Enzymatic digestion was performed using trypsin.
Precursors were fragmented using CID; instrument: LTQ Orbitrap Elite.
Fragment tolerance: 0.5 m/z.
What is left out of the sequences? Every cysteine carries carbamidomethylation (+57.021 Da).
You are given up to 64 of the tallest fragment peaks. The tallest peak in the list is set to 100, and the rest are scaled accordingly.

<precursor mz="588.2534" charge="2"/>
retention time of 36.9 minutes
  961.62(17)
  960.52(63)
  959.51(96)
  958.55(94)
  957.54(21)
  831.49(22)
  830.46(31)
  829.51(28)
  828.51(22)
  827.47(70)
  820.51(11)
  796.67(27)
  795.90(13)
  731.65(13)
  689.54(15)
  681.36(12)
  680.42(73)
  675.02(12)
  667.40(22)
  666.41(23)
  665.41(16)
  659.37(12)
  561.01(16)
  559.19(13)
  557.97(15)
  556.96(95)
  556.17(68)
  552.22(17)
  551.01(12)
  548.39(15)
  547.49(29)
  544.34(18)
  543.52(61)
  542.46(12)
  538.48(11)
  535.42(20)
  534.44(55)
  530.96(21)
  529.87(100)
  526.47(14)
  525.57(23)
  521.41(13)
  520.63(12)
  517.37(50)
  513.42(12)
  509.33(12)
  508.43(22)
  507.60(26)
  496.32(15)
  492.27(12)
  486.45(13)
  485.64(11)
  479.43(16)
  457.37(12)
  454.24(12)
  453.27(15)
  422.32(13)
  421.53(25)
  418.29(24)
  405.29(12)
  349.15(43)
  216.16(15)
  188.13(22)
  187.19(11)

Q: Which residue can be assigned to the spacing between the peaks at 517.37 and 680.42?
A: A residue mass of 163.06, that of tyrosine (Y), matches the observed gap of 163.05.

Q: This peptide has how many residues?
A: A total of 9 residues.

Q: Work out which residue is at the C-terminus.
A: Arginine, R.

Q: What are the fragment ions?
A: 418.29 y3 +NER | 517.37 y4 +V | 680.42 y5 +Y | 827.47 y6 +F | 958.55 y7 +M | 349.15 b3 +CGM | 496.32 b4 +F | 659.37 b5 +Y | 681.36 y5 isotope | 828.51 y6 isotope

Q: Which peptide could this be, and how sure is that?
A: CGMFYVNER (almost certain, 99%)

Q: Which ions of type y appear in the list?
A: y3, y4, y5, y6 and y7.

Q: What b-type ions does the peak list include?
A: b3, b4 and b5.